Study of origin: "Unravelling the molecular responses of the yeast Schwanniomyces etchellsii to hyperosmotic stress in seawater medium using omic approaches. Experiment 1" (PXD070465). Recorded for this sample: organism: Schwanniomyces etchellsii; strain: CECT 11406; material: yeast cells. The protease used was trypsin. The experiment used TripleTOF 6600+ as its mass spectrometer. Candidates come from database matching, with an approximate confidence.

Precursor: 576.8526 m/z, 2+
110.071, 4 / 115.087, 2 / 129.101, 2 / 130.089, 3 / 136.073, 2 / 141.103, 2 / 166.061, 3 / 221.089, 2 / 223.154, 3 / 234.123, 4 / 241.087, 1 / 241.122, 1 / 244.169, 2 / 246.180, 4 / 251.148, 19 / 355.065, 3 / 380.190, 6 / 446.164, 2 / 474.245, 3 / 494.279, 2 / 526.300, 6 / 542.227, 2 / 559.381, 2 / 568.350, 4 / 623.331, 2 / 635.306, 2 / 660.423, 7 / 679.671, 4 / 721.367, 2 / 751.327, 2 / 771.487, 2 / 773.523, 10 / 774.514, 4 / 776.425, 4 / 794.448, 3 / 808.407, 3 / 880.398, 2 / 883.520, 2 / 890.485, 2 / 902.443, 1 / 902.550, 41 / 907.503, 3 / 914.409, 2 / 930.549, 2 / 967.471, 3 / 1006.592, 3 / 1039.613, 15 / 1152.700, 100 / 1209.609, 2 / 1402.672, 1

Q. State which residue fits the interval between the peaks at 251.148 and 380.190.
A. Difference 129.042, in line with glutamate (E) (residue mass 129.043).

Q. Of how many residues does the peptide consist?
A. Residues: 10.

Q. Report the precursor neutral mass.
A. The calculation (m/z − 1.00728) × 2 returns 1151.691 Da.

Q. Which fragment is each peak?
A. 246.180 [y2] | 559.381 [y5] | 660.423 [y6] | 773.523 [y7] | 902.550 [y8] | 1039.613 [y9] | 251.148 [b2] | 380.190 [b3] | 794.448 [b7] | 1006.592 [b9] | 129.101 [y1-H2O] | 776.425 [b7-H2O] | 223.154 [a2] | 568.350 [precursor-NH3++] | 1152.700 [precursor] | 110.071 [Imm-H]

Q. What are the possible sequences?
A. {"IHELTSLIVK": 0.99}

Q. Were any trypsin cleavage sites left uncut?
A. No, none.

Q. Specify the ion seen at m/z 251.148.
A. At m/z 251.148 the ion is b2, which denotes the first 2 residues (IH), charge 1+.

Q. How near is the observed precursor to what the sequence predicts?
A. The calculated value is m/z 576.8530, and the resulting error is -0.7 ppm.

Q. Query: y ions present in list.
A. y2, y5, y6, y7, y8 and y9.